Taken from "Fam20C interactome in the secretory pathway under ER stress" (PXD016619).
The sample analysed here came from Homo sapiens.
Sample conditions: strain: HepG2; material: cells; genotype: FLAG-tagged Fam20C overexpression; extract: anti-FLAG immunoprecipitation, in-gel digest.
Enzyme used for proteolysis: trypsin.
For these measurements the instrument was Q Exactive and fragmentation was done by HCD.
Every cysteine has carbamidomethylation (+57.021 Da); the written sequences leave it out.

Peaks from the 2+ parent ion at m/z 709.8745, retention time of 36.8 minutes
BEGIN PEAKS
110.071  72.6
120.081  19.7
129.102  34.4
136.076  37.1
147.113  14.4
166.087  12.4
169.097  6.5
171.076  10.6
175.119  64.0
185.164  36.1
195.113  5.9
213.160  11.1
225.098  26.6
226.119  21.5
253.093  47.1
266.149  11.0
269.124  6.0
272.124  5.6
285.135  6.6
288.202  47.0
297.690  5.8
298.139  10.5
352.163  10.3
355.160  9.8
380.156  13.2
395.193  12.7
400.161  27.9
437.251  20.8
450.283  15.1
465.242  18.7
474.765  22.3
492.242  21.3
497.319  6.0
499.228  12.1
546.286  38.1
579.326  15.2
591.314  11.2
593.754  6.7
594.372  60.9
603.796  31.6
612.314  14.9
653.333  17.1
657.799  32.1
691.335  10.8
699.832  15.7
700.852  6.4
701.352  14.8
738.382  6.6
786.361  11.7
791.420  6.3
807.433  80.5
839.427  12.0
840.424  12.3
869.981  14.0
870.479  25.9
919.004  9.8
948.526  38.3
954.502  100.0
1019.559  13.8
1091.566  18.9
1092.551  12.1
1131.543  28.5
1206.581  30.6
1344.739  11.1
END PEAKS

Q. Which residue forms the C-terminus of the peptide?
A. R, that is, arginine.

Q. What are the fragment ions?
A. 175.119 y1+, 450.283 y3+, 579.326 y4+, 807.433 y6+, 954.502 y7+, 1091.566 y8+, 546.286 y8++, 1206.581 y9+, 603.796 y9++, 653.333 y10++, 213.160 b2+, 465.242 b4+, 612.314 b5+, 840.424 b7+, 691.335 y5-NH3+, 185.164 a2+, 437.251 a4+, 701.352 precursor-NH3++, 225.098 internal-N[Deamidated]H-CO, 253.093 internal-N[Deamidated]H, 285.135 internal-HF, 352.163 internal-VN[Deamidated]H, 400.161 internal-N[Deamidated]HF, 499.228 internal-VN[Deamidated]HF, 110.071 imm. H, 120.081 imm. F

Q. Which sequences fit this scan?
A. LVN[Deamidated]HFVEEFKR
Estimated confidence: confident
Not ruled out: none

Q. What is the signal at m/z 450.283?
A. m/z 450.283 is labelled y3+, which refers to the last 3 residues (FKR), charge 1+.